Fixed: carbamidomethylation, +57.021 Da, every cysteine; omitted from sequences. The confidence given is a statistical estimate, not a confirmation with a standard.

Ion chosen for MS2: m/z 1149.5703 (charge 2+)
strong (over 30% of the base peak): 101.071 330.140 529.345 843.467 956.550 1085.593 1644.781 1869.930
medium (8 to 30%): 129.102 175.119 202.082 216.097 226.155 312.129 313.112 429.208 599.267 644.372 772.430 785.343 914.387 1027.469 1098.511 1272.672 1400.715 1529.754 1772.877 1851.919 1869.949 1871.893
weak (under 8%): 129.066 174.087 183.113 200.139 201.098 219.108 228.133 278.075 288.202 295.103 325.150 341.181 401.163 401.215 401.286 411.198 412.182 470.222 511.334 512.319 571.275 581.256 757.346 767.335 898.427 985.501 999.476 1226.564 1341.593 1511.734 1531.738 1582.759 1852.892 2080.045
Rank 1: NSQVPKDEEWELAQDQLIR [confident]
PTMs: none
Chemical formula: C99H156N28O35
Calculated monoisotopic mass: 2297.1288 Da
Error: -1.2 ppm
Bond coverage: 17 of 18
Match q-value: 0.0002
Neutral mass: 2297.126 Da
Order taken from the database: N1-S2
Annotated peaks: 330.140 = b(3) | 529.345 = y(4) | 1869.930 = y(15) | 101.071 = imm(Q) | 956.550 = y(8) | 1085.593 = y(9) | 843.467 = y(7) | 1644.781 = y(13) | 1529.754 = y(12) | 312.129 = b(3)-H2O | 1400.715 = y(11) | 226.155 = int. PK | 429.208 = b(4) | 175.119 = y(1) | 772.430 = y(6) | 1027.469 = b(9) | 313.112 = b(3)-NH3 | 1772.877 = y(14) | 599.267 = int. PKDEE | 785.343 = int. PKDEEW | 202.082 = b(2) | 644.372 = y(5) | 1851.919 = y(15)-H2O | 216.097 = int. SQ | 1511.734 = y(12)-H2O | 341.181 = int. PKD | 470.222 = int. PKDE | 200.139 = int. QV-CO | 228.133 = int. QV | 288.202 = y(2) | 512.319 = y(4)-NH3 | 174.087 = a(2) | 412.182 = b(4)-NH3 | 401.286 = y(3) | 999.476 = a(9) | 401.215 = a(4) | 2080.045 = y(17)-NH3 | 898.427 = b(8) | 1852.892 = y(15)-NH3 | 411.198 = b(4)-H2O | 511.334 = y(4)-H2O

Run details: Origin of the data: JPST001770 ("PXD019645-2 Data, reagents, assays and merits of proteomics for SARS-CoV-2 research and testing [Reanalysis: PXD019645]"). enzyme=trypsin. The experiment used Orbitrap Fusion Lumos as its mass spectrometer.